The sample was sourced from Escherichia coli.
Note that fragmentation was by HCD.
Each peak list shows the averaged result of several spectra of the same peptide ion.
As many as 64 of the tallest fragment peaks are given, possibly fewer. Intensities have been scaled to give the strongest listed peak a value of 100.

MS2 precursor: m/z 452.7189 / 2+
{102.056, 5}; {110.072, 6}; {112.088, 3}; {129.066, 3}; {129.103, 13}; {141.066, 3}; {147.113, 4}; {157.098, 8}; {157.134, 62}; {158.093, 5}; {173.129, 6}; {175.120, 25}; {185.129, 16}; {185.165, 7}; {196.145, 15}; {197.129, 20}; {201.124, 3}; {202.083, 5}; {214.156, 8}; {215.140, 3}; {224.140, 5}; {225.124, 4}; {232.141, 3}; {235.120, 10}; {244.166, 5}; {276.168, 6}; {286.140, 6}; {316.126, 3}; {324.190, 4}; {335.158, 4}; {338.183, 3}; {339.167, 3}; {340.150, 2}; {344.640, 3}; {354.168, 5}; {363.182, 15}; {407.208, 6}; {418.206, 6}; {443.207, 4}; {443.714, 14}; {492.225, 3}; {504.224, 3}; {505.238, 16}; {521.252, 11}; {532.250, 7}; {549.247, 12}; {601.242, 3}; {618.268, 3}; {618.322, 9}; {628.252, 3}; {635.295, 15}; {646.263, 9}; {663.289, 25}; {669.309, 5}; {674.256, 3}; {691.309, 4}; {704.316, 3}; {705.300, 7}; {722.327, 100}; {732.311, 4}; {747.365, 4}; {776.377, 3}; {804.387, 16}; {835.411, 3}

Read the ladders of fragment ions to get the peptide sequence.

For precursor m/z 452.7189 and charge 2+: neutral mass 903.423 Da.

Take water plus a proton (19.018) as the start and read the y series from the C-terminus:
y1 175.120: +156.102 = R
y3 363.182: +188.062 = a mass that would fit G + M, or S + T
y4 492.225: +129.043 = E
y5 549.247: +57.022 = G
y6 663.289: +114.042 = N
y7 776.377: +113.088 = L/I
MH+ - last y ion: 128.05 = Q

What the steps support is QLNGE(188.062 Da)R; they leave the rest open. I and L are not distinguished.

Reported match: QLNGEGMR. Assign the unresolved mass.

The gap of 188.062 is GM, calculated 188.062.
Peptide mass: 903.423 Da (calculated).

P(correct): 0.99
Labelled peaks: 102.056 imm. E; 112.088 imm. R-NH3; 158.093 y1-NH3; 175.120 y1; 214.156 a2; 224.140 b2-H2O; 225.124 b2-NH3; 338.183 b3-H2O; 339.167 b3-NH3; 363.182 y3; 443.714 parent-H2O²⁺; 492.225 y4; 549.247 y5; 646.263 y6-NH3; 663.289 y6; 776.377 y7